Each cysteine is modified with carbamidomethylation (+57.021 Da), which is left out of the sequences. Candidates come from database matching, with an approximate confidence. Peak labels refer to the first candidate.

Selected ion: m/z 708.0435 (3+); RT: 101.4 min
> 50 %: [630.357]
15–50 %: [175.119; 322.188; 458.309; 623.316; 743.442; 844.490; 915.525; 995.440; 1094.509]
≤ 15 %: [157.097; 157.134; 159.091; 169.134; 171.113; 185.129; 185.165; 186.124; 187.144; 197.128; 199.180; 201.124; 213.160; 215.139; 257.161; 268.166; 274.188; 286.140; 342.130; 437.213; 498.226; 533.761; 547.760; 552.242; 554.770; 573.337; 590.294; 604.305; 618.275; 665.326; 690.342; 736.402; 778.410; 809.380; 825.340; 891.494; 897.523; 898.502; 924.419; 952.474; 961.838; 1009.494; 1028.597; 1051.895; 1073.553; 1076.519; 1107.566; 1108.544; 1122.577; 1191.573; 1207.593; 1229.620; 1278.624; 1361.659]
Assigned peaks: 175.12 is y1+; 274.19 is y2+; 458.31 is y4+; 573.34 is y5+; 630.36 is y6+; 743.44 is y7+; 844.49 is y8+; 915.53 is y9+; 171.11 is b2+; 286.14 is b3+; 809.38 is b8+; 995.44 is b10+; 498.23 is b10++; 1094.51 is b11+; 547.76 is b11++; 1207.59 is b12+; 604.31 is b12++; 1278.62 is b13+; 690.34 is b14++; 257.16 is y2-NH3+; 897.52 is y9-H2O+; 898.50 is y9-NH3+; 1361.66 is b14-H2O+; 157.13 is internal-LA-CO; 185.13 is internal-LA; 185.17 is internal-VL-CO; 187.14 is internal-TL-CO; 197.13 is internal-TL-H2O; 213.16 is internal-VL; 215.14 is internal-TL
Possible sequences:
1. AVDDGIHTADVLATLGDALVR, near certain
Modifications: none; Formula: C91H152N26O32; Monoisotopic mass: 2121.1066 Da; Cleavages seen: 13 of 20; Source protein: Tetratricopeptide repeat protein (MXAN_4447, Q1D405); Organism: Myxococcus xanthus; Residues the ladder does not order: A1-V2, D4-T8, A9-D10, A18-L19
Likely also present: GVEPEDLYVLGSELGYEVR (3+), giving 157.10 is b2+; 623.32 is y5+; 736.40 is y6+; 952.47 is y8+; 1009.49 is y9+; 1122.58 is y10+

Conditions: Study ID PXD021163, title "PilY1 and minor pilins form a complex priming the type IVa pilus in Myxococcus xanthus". The biological material was derived from Myxococcus xanthus DK 1622. Sample details: strain: DK1622 derivative. The proteins were cleaved with trypsin. The instrument used was Q Exactive.